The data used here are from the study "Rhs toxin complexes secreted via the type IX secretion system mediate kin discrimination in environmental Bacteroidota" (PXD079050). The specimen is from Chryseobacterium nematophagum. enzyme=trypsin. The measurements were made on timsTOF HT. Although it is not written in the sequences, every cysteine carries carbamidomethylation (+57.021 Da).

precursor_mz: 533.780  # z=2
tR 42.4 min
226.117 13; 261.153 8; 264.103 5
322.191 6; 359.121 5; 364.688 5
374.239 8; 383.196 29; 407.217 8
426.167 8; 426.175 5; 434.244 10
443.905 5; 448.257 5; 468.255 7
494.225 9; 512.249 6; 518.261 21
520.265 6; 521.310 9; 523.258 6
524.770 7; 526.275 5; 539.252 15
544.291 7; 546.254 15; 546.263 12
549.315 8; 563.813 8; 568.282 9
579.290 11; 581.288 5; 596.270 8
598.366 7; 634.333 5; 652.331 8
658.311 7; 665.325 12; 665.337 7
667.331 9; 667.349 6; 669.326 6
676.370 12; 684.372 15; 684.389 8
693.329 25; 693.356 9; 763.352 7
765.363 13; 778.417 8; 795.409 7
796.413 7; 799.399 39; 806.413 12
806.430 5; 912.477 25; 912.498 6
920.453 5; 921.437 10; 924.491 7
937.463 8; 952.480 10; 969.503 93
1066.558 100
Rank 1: PGLDYFLNK (confidence 99%)
PTMs: none | Formula: C51H75N11O14 | Matched intensity: 59% | Cleavages seen: 8 of 8 | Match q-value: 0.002 | Observed mass: 1065.545 Da | Order not fixed by the main ion series: none
Marked peaks:
226.117 13 (n/a); 261.153 8 (y2); 264.103 5 (n/a)
322.191 6 (n/a); 359.121 5 (n/a); 364.688 5 (n/a)
374.239 8 (y3); 383.196 29 (b4); 407.217 8 (n/a)
426.167 8 (internal DYF); 426.175 5 (n/a); 434.244 10 (n/a)
443.905 5 (n/a); 448.257 5 (n/a); 468.255 7 (n/a)
494.225 9 (n/a); 512.249 6 (n/a); 518.261 21 (a5)
520.265 6 (n/a); 521.310 9 (y4); 523.258 6 (n/a)
524.770 7 (precursor-H2O(2+)); 526.275 5 (n/a); 539.252 15 (internal LDYF)
544.291 7 (n/a); 546.254 15 (b5); 546.263 12 (n/a)
549.315 8 (n/a); 563.813 8 (n/a); 568.282 9 (n/a)
579.290 11 (n/a); 581.288 5 (n/a); 596.270 8 (n/a)
598.366 7 (n/a); 634.333 5 (n/a); 652.331 8 (n/a)
658.311 7 (n/a); 665.325 12 (a6); 665.337 7 (n/a)
667.331 9 (n/a); 667.349 6 (y5-NH3); 669.326 6 (n/a)
676.370 12 (n/a); 684.372 15 (y5); 684.389 8 (n/a)
693.329 25 (b6); 693.356 9 (n/a); 763.352 7 (n/a)
765.363 13 (n/a); 778.417 8 (a7); 795.409 7 (n/a)
796.413 7 (n/a); 799.399 39 (y6); 806.413 12 (b7)
806.430 5 (n/a); 912.477 25 (y7); 912.498 6 (n/a)
920.453 5 (b8); 921.437 10 (n/a); 924.491 7 (n/a)
937.463 8 (n/a); 952.480 10 (y8-NH3); 969.503 93 (y8)
1066.558 100 (precursor)